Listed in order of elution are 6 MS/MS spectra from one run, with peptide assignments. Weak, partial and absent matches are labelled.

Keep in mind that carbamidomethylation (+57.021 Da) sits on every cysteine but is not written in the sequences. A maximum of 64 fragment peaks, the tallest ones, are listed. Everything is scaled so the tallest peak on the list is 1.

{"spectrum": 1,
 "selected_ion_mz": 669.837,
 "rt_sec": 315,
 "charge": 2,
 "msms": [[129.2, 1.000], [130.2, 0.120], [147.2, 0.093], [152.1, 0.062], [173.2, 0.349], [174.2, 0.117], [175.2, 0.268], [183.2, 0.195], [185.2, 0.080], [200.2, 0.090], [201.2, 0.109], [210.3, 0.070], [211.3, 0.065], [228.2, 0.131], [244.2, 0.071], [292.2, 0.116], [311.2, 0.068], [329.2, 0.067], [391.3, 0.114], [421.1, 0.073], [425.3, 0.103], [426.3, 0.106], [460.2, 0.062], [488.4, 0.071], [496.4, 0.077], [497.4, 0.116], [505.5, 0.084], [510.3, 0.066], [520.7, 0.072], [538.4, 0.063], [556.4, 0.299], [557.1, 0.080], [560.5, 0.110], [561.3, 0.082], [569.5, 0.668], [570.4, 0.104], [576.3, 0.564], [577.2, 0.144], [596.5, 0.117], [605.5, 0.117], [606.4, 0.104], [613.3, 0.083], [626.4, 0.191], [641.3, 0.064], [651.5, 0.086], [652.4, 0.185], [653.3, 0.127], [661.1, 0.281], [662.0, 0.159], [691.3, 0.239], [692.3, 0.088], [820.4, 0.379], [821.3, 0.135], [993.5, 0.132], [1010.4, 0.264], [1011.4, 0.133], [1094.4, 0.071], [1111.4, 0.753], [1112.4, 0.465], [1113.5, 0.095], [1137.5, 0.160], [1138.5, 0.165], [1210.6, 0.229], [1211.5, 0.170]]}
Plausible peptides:
1) KVTW(+3.99)EDGKSER (fairly confident)
Bond coverage: 8 of 10; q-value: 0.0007; Protein: Protein UshA (ushA, P07024); Species: Escherichia coli; Neutral mass: 1337.659 Da
Peak identities: 175.2 is y1, 200.2 is a2, 210.3 is b2-H2O, 228.2 is b2, 311.2 is b3-H2O, 329.2 is b3, 391.3 is y3, 556.4 is y9++, 576.3 is y5, 577.2 is y5 isotope, 661.1 is precursor-H2O++, 691.3 is y6, 692.3 is y6 isotope, 820.4 is y7, 821.3 is y7 isotope, 993.5 is y8-NH3, 1010.4 is y8, 1011.4 is y8 isotope, 1094.4 is y9-NH3, 1111.4 is y9, 1112.4 is y9 isotope, 1210.6 is y10, 1211.5 is y10 isotope

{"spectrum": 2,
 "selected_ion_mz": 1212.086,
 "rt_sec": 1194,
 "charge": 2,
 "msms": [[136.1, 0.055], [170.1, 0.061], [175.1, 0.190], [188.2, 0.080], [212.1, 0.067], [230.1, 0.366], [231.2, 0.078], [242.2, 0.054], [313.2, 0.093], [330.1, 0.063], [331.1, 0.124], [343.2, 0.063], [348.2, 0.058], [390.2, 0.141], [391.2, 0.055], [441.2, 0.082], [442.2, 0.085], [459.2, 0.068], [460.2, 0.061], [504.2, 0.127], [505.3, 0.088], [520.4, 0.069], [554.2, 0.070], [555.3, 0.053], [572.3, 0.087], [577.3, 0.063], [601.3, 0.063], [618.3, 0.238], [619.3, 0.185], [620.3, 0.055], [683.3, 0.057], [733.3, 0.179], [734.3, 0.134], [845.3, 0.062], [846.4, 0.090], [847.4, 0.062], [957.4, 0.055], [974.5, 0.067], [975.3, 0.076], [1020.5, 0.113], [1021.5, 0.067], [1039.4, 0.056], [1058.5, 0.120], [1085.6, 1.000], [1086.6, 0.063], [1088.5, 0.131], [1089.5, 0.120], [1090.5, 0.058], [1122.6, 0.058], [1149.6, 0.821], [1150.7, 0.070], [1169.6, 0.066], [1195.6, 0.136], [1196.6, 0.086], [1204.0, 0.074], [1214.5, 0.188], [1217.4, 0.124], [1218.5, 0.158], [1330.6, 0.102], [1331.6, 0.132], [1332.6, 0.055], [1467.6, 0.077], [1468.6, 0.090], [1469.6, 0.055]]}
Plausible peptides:
1) TQTQLQQQHLENQIN(+0.98)NNSQR (tentative)
2) TQTQLQQQHLENQINN(+0.98)NSQR (doubtful)
3) TQTQLQQQHLENQINNN(+0.98)SQR (doubtful)
The doubt is over which residue is modified.
Protein: Uncharacterized protein YhhA (yhhA, P0ADX7); Species: Escherichia coli; Neutral mass: 2422.157 Da
Peak identities for the leading candidate: 175.1 is y1, 212.1 is b2-H2O, 230.1 is b2, 313.2 is b3-H2O, 331.1 is b3, 390.2 is y3, 441.2 is b4-H2O, 442.2 is b4-NH3, 459.2 is b4, 504.2 is y4, 554.2 is b5-H2O, 572.3 is b5, 618.3 is y5, 683.3 is b6-NH3, 733.3 is y6, 846.4 is y7, 847.4 is y7 isotope, 957.4 is y8-NH3, 974.5 is y8, 1088.5 is y9, 1217.4 is y10, 1330.6 is y11, 1467.6 is y12

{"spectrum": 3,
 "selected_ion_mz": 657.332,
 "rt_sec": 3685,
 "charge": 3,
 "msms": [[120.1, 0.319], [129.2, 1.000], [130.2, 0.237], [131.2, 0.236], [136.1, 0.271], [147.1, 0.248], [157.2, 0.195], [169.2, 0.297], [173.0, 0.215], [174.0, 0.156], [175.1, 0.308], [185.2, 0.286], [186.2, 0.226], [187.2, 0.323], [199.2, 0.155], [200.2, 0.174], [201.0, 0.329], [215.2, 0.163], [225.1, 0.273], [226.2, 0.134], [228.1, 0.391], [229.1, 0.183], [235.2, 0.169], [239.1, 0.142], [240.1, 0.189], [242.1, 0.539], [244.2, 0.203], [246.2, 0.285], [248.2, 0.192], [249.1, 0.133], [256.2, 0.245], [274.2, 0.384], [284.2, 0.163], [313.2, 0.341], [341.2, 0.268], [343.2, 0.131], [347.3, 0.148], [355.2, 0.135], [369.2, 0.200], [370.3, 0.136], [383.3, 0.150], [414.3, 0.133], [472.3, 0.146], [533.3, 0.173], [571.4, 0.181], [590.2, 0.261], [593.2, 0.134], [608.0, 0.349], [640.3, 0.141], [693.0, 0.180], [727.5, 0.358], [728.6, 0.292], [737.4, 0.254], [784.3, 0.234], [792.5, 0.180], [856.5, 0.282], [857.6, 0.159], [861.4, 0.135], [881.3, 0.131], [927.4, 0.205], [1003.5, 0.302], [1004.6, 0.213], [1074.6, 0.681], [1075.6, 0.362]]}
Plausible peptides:
1) DGTLQALSEKW(+3.99)FGADVTK (fairly confident)
Bond coverage: 12 of 17; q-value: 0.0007; Protein: L-cystine-binding protein TcyJ (tcyJ, P0AEM9); Species: Escherichia coli; Neutral mass: 1968.974 Da
Peak identities: 120.1 is imm F, 129.2 is y1-H2O, 147.1 is y1, 173.0 is b2, 248.2 is y2, 256.2 is b3-H2O, 274.2 is b3, 347.3 is y3, 369.2 is b4-H2O or y7++, 533.3 is y5, 590.2 is y6, 593.2 is y10++, 693.0 is y12++, 737.4 is y7, 792.5 is y14++, 927.4 is y8

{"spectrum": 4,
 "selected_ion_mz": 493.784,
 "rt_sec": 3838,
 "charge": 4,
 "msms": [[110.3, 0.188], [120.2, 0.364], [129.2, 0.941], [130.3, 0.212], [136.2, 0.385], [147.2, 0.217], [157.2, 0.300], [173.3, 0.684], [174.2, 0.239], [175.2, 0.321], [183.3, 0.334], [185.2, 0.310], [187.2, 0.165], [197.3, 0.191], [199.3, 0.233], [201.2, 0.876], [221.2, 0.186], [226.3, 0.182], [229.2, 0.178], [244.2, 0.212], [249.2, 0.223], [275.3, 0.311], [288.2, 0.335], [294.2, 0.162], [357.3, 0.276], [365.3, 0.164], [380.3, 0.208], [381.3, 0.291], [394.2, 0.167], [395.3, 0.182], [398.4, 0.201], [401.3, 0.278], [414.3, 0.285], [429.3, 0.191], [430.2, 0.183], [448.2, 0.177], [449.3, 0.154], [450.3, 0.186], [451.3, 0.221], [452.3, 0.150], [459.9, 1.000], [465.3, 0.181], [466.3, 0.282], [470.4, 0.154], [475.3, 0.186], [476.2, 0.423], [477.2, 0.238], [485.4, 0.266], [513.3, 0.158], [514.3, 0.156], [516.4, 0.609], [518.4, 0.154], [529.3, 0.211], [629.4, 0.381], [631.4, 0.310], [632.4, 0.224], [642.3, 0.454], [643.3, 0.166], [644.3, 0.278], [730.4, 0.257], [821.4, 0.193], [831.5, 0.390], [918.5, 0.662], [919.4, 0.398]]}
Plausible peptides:
1) DLKLDGVSLLPW(+3.99)LQDKK (fairly confident)
Bond coverage: 11 of 16; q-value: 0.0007; Protein: Uncharacterized sulfatase YdeN (ydeN, P77318); Species: Escherichia coli; Neutral mass: 1971.107 Da
Peak identities: 147.2 is y1, 201.2 is a2, 229.2 is b2, 275.3 is y2, 357.3 is b3, 459.9 is y7++, 470.4 is b4, 516.4 is y8++, 518.4 is y4, 631.4 is y5, 642.3 is b6, 643.3 is b6 isotope, 821.4 is y6, 918.5 is y7, 919.4 is y7 isotope

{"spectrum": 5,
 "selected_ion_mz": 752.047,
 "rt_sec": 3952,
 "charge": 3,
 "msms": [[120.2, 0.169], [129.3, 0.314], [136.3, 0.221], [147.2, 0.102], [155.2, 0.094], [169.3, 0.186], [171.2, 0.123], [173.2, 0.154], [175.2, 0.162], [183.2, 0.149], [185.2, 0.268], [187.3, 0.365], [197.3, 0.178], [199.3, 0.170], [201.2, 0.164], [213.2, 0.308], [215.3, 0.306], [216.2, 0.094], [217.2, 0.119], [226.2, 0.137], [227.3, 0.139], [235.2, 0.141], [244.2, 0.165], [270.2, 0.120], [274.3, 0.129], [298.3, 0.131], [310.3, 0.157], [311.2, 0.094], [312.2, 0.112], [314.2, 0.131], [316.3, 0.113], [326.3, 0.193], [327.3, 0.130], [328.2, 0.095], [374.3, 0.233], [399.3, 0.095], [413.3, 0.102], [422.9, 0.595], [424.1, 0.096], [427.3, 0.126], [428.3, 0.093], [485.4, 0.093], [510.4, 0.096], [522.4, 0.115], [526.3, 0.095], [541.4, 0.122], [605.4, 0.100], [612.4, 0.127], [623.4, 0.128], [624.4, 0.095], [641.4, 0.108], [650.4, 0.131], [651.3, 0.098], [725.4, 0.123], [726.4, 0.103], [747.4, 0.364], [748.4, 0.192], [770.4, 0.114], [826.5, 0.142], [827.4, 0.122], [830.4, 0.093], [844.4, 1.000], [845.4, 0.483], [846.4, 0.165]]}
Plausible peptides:
1) TLTPDIPVLSEEDPPGW(+3.99)EVR (tentative)
Neutral mass: 2253.119 Da
Peak identities: 175.2 is y1, 187.3 is a2, 215.3 is b2, 274.3 is y2, 298.3 is b3-H2O, 316.3 is b3, 413.3 is b4, 422.9 is y7++, 510.4 is b5-H2O or b10-H2O++, 623.4 is b6-H2O, 641.4 is b6, 650.4 is y5, 747.4 is y6, 748.4 is y6 isotope, 826.5 is y7-H2O, 844.4 is y7, 845.4 is y7 isotope

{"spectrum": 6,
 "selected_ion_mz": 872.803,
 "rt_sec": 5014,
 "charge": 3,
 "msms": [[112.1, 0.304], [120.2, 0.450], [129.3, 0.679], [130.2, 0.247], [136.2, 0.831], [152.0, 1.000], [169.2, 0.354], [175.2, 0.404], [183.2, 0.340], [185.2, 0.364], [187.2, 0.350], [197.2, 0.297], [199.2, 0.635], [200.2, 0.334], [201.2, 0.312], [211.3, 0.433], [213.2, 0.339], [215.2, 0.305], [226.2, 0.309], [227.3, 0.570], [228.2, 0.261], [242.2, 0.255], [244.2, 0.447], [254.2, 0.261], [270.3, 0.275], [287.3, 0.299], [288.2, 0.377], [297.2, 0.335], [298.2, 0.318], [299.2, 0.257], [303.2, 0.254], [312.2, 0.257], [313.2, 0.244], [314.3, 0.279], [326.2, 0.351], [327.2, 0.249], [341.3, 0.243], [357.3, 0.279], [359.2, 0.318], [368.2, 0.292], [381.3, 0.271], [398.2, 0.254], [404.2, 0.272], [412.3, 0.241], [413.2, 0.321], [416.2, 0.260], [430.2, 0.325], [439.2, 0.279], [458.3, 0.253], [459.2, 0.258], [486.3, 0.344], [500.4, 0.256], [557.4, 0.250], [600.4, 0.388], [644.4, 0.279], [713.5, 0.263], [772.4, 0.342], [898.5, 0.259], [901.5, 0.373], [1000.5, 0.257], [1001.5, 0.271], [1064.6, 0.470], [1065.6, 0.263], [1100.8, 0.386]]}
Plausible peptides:
1) GSGLTPAQALDKLDALYEQSVVALR picked at isotope +1 (tentative)
2) GSGLTPAQ(+0.98)ALDKLDALYEQSVVALR (doubtful)
A deamidated peptide is hard to tell from a heavier isotope of the unmodified one.
Protein: AMP nucleosidase (amn, P0AE13); Species: Escherichia coli; Neutral mass: 2615.387 Da (M+1 peak)
Peak identities for the leading candidate: 136.2 is imm Y, 175.2 is y1, 288.2 is y2, 341.3 is y3-H2O, 359.2 is y3, 398.2 is b5-H2O, 416.2 is b5, 458.3 is y4, 557.4 is y5, 644.4 is y6, 772.4 is y7, 901.5 is y8, 1064.6 is y9, 1065.6 is y9 isotope, 1100.8 is y20++

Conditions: Sample origin: Escherichia coli. Sample conditions: material: cell pellet; medium: Mueller-Hinton II broth; time: overnight culture. The protein sample was treated with trypsin for digestion. Mass spectrometer: Orbitrap Fusion Lumos. Fragmentation method: HCD. Fragment masses are of low resolution, good to about 0.5 m/z.